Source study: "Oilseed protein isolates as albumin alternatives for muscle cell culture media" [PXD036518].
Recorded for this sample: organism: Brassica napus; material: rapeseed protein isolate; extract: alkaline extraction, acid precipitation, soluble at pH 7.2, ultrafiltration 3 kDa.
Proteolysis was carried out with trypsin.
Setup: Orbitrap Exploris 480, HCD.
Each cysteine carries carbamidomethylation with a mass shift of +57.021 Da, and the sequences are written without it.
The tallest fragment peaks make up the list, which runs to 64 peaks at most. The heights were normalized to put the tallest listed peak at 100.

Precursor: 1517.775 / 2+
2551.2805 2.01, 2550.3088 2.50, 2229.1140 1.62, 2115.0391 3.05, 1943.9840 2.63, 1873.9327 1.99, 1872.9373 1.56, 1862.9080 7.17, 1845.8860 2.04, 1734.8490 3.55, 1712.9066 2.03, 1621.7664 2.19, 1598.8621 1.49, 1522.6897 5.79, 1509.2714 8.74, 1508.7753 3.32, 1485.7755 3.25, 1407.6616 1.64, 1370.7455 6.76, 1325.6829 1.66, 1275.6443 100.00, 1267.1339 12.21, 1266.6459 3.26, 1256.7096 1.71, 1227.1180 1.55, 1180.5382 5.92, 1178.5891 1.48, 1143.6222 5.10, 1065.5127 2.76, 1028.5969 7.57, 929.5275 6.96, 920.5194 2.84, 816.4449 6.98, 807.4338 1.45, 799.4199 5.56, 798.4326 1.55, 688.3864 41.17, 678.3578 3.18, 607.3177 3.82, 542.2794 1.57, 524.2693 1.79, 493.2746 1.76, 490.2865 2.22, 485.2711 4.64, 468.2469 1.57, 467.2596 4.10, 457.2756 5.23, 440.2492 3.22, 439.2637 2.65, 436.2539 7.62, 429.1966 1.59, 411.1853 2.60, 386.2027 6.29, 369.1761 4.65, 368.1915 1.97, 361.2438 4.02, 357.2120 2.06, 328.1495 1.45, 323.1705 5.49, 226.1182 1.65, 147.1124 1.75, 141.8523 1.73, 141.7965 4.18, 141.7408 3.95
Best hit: QSLGVPPQLGNACNLDNLDVLQPTETIK (prob. 0.50); QSLGVPPQIGNACNLDNLDVLQPTETIK (prob. 0.50)
I/L variants: identical fragment masses.
Observed mass: 3033.535 Da
Peak labels (first sequence):
2551.2805 2.01 ?, 2550.3088 2.50 ?, 2229.1140 1.62 ?, 2115.0391 3.05 y19, 1943.9840 2.63 y17, 1873.9327 1.99 b18-H2O, 1872.9373 1.56 y16, 1862.9080 7.17 ?, 1845.8860 2.04 ?, 1734.8490 3.55 ?, 1712.9066 2.03 y15, 1621.7664 2.19 ?, 1598.8621 1.49 y14, 1522.6897 5.79 ?, 1509.2714 8.74 precursor-NH3++, 1508.7753 3.32 precursor-H2O++, 1485.7755 3.25 y13, 1407.6616 1.64 ?, 1370.7455 6.76 y12, 1325.6829 1.66 ?, 1275.6443 100.00 y23++, 1267.1339 12.21 y23-NH3++, 1266.6459 3.26 y23-H2O++, 1256.7096 1.71 y11, 1227.1180 1.55 y22++, 1180.5382 5.92 ?, 1178.5891 1.48 y21++, 1143.6222 5.10 y10, 1065.5127 2.76 ?, 1028.5969 7.57 y9, 929.5275 6.96 y8, 920.5194 2.84 b9, 816.4449 6.98 y7, 807.4338 1.45 b8, 799.4199 5.56 y7-NH3, 798.4326 1.55 y7-H2O, 688.3864 41.17 y6, 678.3578 3.18 ?, 607.3177 3.82 internal-PPQLGN, 542.2794 1.57 internal-PTETI, 524.2693 1.79 ?, 493.2746 1.76 internal-PPQLG, 490.2865 2.22 y4, 485.2711 4.64 b5, 468.2469 1.57 b5-NH3, 467.2596 4.10 b5-H2O, 457.2756 5.23 a5, 440.2492 3.22 internal-LQPT, 439.2637 2.65 ?, 436.2539 7.62 internal-PPQL, 429.1966 1.59 internal-PTET, 411.1853 2.60 ?, 386.2027 6.29 b4, 369.1761 4.65 b4-NH3, 368.1915 1.97 b4-H2O, 361.2438 4.02 y3, 357.2120 2.06 internal-SLGV, 328.1495 1.45 internal-PTE, 323.1705 5.49 internal-PPQ, 226.1182 1.65 internal-PQ, 147.1124 1.75 y1, 141.8523 1.73 ?, 141.7965 4.18 ?, 141.7408 3.95 ?